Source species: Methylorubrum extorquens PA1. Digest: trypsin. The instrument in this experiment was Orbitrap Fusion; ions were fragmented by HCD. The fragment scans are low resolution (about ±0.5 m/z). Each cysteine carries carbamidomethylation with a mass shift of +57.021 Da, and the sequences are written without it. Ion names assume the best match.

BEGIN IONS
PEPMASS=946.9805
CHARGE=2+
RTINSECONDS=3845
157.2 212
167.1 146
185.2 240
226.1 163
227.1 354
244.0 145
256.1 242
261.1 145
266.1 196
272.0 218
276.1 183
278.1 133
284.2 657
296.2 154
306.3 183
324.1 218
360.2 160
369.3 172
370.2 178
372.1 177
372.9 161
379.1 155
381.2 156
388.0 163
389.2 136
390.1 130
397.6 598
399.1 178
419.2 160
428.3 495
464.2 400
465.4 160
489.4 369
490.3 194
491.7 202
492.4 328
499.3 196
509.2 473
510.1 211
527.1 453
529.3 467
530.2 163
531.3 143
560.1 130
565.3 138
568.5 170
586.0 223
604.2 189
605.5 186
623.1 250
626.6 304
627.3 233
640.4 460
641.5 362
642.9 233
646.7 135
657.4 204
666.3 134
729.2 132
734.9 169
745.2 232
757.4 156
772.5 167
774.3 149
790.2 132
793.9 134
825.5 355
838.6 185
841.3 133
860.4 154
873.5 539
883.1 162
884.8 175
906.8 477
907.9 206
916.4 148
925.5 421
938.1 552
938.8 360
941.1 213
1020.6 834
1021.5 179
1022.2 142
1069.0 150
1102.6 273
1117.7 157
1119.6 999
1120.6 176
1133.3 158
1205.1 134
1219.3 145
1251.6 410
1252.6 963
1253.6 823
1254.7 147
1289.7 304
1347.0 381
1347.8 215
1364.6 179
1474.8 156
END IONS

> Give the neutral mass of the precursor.
From (m/z − 1.00728) × 2 we get 1891.946 Da.

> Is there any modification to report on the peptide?
Yes, modified as follows: oxidation on M4.

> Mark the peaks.
* 428.3 = y4
* 529.3 = y5 +T
* 657.4 = y7 +GA
* 772.5 = y8 +D
* 873.5 = y9 +T
* 1020.6 = y10 +F
* 1119.6 = y11 +V
* 1289.7 = y13 +GI
* 1474.8 = y15 +QG
* 419.2 = b4
* 604.2 = b6 +QG
* 774.3 = b8 +GI
* 1364.6 = b14
* 157.2 = y1-H2O
* 640.4 = y7-NH3
* 1102.6 = y11-NH3
* 757.4 = b8-NH3
* 938.1 = precursor-H2O++
* 1021.5 = y10 iso1
* 1120.6 = y11 iso1

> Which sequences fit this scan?
SALM[Oxidation]QGGIVFTDGATPGVR
Confidence in the match: high

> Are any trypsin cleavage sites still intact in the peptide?
It has none.

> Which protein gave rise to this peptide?
Uncharacterized protein (TK0001_5214, A0A1P8QJT1), residues 51 to 69.

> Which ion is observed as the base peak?
At m/z 1119.6 the ion is y11, which denotes the last 11 residues (VFTDGATPGVR), charge 1+.

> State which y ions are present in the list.
y4, y5, y7, y8, y9, y10, y11, y13 and y15.